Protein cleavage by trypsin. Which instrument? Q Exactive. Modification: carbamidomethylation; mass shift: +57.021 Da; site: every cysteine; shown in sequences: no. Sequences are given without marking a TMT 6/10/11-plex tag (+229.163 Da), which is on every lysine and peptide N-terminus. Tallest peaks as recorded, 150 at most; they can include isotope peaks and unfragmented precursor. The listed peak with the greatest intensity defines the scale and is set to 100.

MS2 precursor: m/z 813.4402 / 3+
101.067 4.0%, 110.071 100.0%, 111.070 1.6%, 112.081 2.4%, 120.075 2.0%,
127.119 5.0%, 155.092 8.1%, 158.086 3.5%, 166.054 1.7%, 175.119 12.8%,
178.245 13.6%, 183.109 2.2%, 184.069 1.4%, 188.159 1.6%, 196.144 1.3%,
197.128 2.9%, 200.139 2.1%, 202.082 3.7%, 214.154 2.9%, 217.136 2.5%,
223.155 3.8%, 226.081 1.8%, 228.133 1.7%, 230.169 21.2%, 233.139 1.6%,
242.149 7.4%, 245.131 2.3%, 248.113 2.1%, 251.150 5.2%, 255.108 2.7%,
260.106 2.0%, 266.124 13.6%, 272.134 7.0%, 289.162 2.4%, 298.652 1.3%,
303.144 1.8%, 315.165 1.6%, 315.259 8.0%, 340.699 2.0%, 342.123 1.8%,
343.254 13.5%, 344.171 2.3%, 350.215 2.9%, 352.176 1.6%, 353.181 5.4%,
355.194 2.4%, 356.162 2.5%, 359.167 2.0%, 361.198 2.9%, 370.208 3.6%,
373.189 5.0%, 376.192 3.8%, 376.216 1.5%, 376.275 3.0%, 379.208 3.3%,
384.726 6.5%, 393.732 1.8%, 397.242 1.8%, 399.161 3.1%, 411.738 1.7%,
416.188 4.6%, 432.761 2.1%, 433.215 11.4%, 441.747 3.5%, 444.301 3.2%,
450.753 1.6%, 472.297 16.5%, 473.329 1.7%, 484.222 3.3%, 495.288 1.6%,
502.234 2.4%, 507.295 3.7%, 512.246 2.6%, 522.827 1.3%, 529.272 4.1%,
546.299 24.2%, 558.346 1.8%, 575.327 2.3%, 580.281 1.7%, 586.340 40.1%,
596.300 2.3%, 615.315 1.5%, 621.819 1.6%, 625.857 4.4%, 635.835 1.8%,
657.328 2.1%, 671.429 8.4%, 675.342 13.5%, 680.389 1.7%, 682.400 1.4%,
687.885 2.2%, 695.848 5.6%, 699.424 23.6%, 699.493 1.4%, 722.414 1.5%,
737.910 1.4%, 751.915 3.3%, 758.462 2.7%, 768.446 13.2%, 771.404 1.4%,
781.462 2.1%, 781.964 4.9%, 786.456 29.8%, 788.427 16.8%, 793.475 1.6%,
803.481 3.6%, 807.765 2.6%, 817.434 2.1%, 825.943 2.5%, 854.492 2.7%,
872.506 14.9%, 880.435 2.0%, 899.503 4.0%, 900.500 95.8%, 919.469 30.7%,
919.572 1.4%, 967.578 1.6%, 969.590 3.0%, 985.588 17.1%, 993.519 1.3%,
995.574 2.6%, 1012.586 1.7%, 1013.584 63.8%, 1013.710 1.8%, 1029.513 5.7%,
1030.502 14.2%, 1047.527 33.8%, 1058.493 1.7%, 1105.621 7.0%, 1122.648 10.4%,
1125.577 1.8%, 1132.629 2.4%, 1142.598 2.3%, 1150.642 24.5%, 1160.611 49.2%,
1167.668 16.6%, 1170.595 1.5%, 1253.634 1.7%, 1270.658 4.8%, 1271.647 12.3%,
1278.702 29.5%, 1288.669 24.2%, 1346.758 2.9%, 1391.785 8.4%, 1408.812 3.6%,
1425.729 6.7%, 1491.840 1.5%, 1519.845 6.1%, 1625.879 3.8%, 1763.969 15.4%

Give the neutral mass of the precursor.
2437.299 Da; that is (m/z − 1.00728) times 3.

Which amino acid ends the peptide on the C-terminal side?
It is arginine (R).

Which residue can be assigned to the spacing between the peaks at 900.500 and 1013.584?
The gap is 113.084, which matches leucine or isoleucine (L/I), residue mass 113.084.

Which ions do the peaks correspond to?
175.119  y1
289.162  y2
376.192  y3
433.215  y4
546.299  y5
675.342  y6
788.427  y7
919.469  y8
1047.527  y9
1160.611  y10
1288.669  y11
1425.729  y12
343.254  b1
472.297  b2
586.340  b3
699.424  b4
786.456  b5
900.500  b6
1013.584  b7
1150.642  b8
1278.702  b9
1391.785  b10
1519.845  b11
825.943  b12++
1763.969  b13
272.134  y2-NH3
359.167  y3-NH3
416.188  y4-NH3
529.272  y5-NH3
657.328  y6-H2O
771.404  y7-NH3
1029.513  y9-H2O
1030.502  y9-NH3
1142.598  y10-H2O
1270.658  y11-H2O
1271.647  y11-NH3
635.835  y11-H2O++
682.400  b4-NH3
768.446  b5-H2O
995.574  b7-H2O
1132.629  b8-H2O
687.885  b10-NH3++
751.915  b11-NH3++
817.434  b12-NH3++
315.259  a1
444.301  a2
558.346  a3
671.429  a4
758.462  a5
872.506  a6
985.588  a7
1122.648  a8
1491.840  a11
807.765  precursor-NH3+++
200.139  NL-CO internal
202.082  SN internal
214.154  QL-CO internal
217.136  ML-CO internal
223.155  LH-CO internal
228.133  NL internal
242.149  QL internal
245.131  ML internal
251.150  LH internal
260.106  QM internal
266.124  HQ internal
315.165  NLS internal
370.208  QLQ internal
373.189  LQM internal
379.208  LHQ internal
502.234  QMLE internal
110.071  immonium H
230.169  cleaved tag
127.119  reporter ion

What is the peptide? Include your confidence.
IENLSNLHQLQMLELGSNR, firm

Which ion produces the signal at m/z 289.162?
The signal at m/z 289.162 corresponds to y2, namely the last 2 residues (NR), charge 1+.